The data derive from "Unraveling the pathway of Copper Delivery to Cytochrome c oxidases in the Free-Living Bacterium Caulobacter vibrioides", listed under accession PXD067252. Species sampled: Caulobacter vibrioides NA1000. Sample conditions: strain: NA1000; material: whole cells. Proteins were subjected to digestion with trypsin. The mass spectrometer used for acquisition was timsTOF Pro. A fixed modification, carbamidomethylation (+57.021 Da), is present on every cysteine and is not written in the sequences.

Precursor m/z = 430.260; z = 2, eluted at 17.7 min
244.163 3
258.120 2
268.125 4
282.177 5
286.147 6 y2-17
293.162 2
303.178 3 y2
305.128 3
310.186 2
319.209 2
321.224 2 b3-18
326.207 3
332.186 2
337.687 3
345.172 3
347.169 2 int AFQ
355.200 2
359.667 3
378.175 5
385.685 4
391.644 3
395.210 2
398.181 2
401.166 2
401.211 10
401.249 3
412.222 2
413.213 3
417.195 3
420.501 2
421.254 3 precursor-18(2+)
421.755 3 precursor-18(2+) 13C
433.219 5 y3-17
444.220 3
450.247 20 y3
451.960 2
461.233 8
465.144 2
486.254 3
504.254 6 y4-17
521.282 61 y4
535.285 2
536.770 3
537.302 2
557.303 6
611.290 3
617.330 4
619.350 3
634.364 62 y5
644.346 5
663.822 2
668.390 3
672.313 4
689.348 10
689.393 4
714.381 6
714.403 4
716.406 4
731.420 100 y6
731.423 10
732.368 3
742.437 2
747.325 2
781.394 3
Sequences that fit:
1. KPIAFQR, secure, 99%
PTMs: none; Elemental formula: C40H66N12O9; Calculated monoisotopic mass: 858.5076 Da; Intensity explained: 60%; Bonds covered: 5 of 6; Source protein: Multicopper oxidase PcoA (CCNA_01015, A0A0H3C598); Protein positions: 467-473; Taxon: Caulobacter vibrioides; Measured neutral mass: 858.505 Da; Order not fixed by the main ion series: Q6-R7